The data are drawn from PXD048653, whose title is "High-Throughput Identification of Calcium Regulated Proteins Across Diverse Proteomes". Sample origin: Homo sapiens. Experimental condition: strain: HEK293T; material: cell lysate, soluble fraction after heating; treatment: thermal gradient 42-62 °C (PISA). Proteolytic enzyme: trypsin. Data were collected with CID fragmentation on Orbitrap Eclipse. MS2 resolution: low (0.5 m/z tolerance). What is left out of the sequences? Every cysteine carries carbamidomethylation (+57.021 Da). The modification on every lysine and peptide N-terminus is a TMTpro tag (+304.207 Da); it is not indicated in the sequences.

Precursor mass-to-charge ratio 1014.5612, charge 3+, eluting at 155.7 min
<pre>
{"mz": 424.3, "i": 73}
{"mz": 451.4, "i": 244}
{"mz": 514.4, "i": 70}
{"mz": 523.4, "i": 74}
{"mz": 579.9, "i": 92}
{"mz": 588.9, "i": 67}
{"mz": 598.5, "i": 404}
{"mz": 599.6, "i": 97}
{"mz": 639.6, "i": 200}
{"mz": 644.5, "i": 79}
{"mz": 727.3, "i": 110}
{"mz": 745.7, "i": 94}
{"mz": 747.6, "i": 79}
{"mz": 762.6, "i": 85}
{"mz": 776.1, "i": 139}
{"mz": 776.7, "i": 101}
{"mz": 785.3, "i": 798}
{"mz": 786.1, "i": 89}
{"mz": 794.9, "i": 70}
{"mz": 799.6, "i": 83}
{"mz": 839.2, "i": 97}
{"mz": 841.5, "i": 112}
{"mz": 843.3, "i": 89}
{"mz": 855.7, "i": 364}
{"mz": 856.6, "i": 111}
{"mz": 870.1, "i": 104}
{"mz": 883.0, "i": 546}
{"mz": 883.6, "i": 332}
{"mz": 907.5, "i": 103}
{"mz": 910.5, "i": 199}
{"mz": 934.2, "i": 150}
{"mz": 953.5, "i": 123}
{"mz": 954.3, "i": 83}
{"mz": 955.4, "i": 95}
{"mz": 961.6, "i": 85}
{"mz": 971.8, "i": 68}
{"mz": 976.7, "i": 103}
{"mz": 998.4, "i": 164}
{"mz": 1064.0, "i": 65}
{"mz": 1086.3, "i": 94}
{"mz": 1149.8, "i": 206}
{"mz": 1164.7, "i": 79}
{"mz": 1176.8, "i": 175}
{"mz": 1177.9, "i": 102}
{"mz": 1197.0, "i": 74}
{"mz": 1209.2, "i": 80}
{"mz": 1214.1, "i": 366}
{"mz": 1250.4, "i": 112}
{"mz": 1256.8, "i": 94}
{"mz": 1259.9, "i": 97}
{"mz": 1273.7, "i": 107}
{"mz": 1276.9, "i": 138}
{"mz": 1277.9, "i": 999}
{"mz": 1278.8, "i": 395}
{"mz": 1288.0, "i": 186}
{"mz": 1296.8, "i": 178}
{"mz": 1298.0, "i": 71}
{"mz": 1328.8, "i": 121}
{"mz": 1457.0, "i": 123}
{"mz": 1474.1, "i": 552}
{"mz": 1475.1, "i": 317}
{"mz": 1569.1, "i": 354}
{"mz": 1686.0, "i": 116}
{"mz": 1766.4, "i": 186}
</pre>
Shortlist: {"AELQTESLTPVPNSGSSALGSLFK": 0.90}
Elemental formula: C122[13C]14H223N29[15N]4O44 | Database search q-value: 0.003 | Source protein: Rab11 family-interacting protein 1 (RAB11FIP1, Q6WKZ4) | Species: Homo sapiens | Precursor neutral mass: 3040.662 Da | Order taken from the database: A1-E6, P10-V11, P12-N13, S14-G15, S16-L19, G20-L22
Assigned peaks: 1277.9 -> b9, 785.3 -> y13^2+, 1474.1 -> b11, 883.0 -> y15^2+, 598.5 -> y2, 1278.8 -> b9 13C, 1214.1 -> y9, 855.7 -> y5, 1569.1 -> y13, 1475.1 -> b11 13C, 451.4 -> y1, 1176.8 -> b8, 776.1 -> y13-H2O^2+, 1457.0 -> b11-NH3, 856.6 -> y5 13C, 976.7 -> b6, 1177.9 -> b8 13C, 599.6 -> y2 13C, 1259.9 -> b9-H2O, 843.3 -> b13^2+, 1197.0 -> y9-NH3, 1064.0 -> b7